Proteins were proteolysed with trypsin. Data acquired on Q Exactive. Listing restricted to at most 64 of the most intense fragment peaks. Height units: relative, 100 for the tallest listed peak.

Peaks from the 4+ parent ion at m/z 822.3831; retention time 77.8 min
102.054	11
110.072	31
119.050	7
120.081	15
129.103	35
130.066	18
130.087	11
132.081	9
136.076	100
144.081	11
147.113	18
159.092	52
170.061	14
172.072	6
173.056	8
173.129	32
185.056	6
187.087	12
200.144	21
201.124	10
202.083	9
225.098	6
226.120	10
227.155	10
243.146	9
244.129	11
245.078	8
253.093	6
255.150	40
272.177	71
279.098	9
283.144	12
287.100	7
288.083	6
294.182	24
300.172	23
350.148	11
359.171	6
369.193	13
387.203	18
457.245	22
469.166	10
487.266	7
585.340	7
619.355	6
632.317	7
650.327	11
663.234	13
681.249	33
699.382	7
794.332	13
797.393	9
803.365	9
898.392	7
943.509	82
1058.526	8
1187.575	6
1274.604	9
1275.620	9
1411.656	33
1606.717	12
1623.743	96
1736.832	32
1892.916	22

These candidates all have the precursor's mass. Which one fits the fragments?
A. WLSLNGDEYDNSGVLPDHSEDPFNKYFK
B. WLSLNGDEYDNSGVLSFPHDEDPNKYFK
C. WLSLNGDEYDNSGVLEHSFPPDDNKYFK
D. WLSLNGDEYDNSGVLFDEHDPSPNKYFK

WLSLNGDEYDNSGVLPDHSEDPFNKYFK, candidate A. The counts of b and y ions that match are 15 for A, 10 for B, 10 for C and 10 for D.

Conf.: very strong
Assignments:
mz,ion
102.05,imm(E)
110.07,imm(H)
120.08,imm(F)
129.10,y1-H2O+
130.09,y1-NH3+
136.08,imm(Y)
147.11,y1+
159.09,imm(W)
172.07,int. NG
173.06,int. GD
173.13,int. LS-CO
201.12,int. LS
202.08,int. NS
225.10,int. HS
226.12,int. SGV-H2O
243.15,int. NK
244.13,int. SGV
245.08,int. DE
253.09,int. DH
272.18,a2+
279.10,int. YD
287.10,int. NGD
294.18,y2+
300.17,b2+
350.15,int. PDH
359.17,int. PFN
369.19,b3-H2O+
387.20,b3+
457.25,y3+
469.17,int. DHSE
487.27,int. PFNK
585.34,y4+
650.33,int. PFNKY
681.25,int. PDHSED
699.38,y5+
803.37,y13-H2O++
898.39,b8-NH3+
943.51,y7+
1058.53,y8+
1187.58,y9+
1274.60,y10+
1411.66,y11+
1606.72,y13-NH3+
1623.74,y13+
1736.83,y14+
1892.92,y16+